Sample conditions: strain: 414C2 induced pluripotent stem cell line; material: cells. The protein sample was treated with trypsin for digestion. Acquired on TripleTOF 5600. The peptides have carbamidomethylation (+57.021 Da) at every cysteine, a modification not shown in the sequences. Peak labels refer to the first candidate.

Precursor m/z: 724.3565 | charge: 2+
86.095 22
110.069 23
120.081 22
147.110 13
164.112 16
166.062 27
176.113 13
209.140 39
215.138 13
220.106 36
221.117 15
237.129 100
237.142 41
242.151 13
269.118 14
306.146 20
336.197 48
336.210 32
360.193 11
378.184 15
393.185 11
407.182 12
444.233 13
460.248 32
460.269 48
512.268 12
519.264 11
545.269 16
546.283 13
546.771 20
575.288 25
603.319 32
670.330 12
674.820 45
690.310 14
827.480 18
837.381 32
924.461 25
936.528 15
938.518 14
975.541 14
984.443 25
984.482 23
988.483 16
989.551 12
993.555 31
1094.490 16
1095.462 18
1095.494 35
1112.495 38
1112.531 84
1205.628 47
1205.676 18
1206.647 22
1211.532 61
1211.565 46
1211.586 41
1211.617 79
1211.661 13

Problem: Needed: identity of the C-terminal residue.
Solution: Arginine (R)

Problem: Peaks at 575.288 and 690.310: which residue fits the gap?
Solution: Gap 115.022: aspartate (D), residue mass 115.027.

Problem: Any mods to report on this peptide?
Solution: No, none to report.

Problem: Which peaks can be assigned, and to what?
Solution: 460.248 y4 | 575.288 y5 +D | 690.310 y6 +D | 837.381 y7 +F | 984.443 y8 +F | 1112.495 y9 +Q | 1211.565 y10 +V | 674.820 y11^2 +H | 336.197 b3 +VHV | 1094.490 y9-H2O | 1095.462 y9-NH3 | 209.140 a2 | 110.069 Imm-H | 120.081 Imm-F

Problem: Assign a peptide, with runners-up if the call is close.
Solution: VHVQFFDDSPTR - very strong, 99%

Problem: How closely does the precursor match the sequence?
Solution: Calculated m/z: 724.3519; error: +6.4 ppm.

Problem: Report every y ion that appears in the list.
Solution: y4, y5, y6, y7, y8, y9, y10 and y11.

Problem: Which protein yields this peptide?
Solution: DNA mismatch repair protein Msh6 (MSH6, P52701), residues 129 to 140.